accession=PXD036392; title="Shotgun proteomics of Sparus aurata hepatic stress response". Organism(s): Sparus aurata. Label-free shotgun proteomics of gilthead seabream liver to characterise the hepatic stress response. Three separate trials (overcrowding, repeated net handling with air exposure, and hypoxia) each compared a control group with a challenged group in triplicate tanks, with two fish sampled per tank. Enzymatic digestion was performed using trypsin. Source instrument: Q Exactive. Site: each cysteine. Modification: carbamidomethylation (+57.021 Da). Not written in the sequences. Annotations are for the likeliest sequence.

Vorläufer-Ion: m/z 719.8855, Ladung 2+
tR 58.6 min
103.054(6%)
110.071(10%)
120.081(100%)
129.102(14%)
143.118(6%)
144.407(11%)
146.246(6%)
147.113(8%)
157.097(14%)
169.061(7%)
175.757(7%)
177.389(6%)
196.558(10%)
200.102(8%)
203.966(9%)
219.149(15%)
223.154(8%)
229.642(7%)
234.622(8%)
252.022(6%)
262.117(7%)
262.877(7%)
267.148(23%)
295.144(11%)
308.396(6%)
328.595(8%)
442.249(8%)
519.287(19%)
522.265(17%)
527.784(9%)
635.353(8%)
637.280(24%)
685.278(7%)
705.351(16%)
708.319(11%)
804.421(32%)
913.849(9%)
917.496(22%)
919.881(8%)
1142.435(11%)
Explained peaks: [(519.287, "y5"), (705.351, "y7 +AD"), (804.421, "y8 +V"), (917.496, "y9 +I"), (527.784, "y10++ +H"), (157.097, "b2 +GV"), (522.265, "b5 +EVH"), (635.353, "b6 +I"), (129.102, "a2"), (110.071, "immonium H")]
Best candidate: GVEVHIVADAVSSR - 90%
Chemical formula: C61H103N19O21 | Theoretical neutral mass: 1437.7576 Da | Precursor mass error: -0.8 ppm | Bond coverage: 6 of 13 | From protein: Isochorismatase domain containing 2 (ISOC2, A0A671WEM9) | Species: Sparus aurata | Neutral mass: 1437.756 Da